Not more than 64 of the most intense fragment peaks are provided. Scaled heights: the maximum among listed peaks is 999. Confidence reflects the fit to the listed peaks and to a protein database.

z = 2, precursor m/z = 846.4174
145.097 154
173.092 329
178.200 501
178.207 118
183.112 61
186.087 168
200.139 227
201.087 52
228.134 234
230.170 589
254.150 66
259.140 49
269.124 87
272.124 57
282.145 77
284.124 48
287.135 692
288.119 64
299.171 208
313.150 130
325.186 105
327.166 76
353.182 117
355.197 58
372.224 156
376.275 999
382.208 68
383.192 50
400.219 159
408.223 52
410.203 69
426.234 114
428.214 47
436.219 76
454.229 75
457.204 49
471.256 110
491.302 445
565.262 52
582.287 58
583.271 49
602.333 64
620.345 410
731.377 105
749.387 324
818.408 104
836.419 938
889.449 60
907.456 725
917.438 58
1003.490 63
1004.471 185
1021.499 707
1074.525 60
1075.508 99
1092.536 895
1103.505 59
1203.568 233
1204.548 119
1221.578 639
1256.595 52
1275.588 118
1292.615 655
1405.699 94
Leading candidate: TANLAEANASEEDK(+229.16)
How sure: 0.99
Could also be: nothing close
Formula: C66[13C]4H115N18[15N]O29
Calculated mass: 1690.8213 Da
Error: -0.6 ppm
Backbone bonds with an ion: 12 of 13
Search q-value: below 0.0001
Protein's organism: Mus musculus
Precursor neutral mass: 1690.820 Da
Residues the ladder does not order: T1-A2
Peak assignments:
mz,ion
145.097,a2
173.092,b2
186.087,int(AN)
200.139,int(NL-CO)
201.087,int(AE)
228.134,int(NL)
230.170,cleaved tag
259.140,a3
269.124,b3-H2O
272.124,int(AEA)
287.135,b3
288.119,int(ASE)
299.171,int(ANL)
372.224,a4
376.275,y1
382.208,b4-H2O
383.192,b4-NH3
400.219,b4
428.214,int(NLAE)
454.229,b5-NH3
471.256,b5
491.302,y2
582.287,b6-H2O
583.271,b6-NH3
602.333,y3-H2O
620.345,y3
731.377,y4-H2O
749.387,y4
818.408,y5-H2O
836.419,y5
889.449,y6-H2O
907.456,y6
1003.490,y7-H2O
1004.471,y7-NH3
1021.499,y7
1074.525,y8-H2O
1075.508,y8-NH3
1092.536,y8
1203.568,y9-H2O
1204.548,y9-NH3
1221.578,y9
1275.588,y10-NH3
1292.615,y10
1405.699,y11

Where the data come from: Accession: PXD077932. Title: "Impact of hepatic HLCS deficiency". Species: Mus musculus. The enzyme used for digestion was trypsin. Measured on Orbitrap Fusion Lumos (HCD).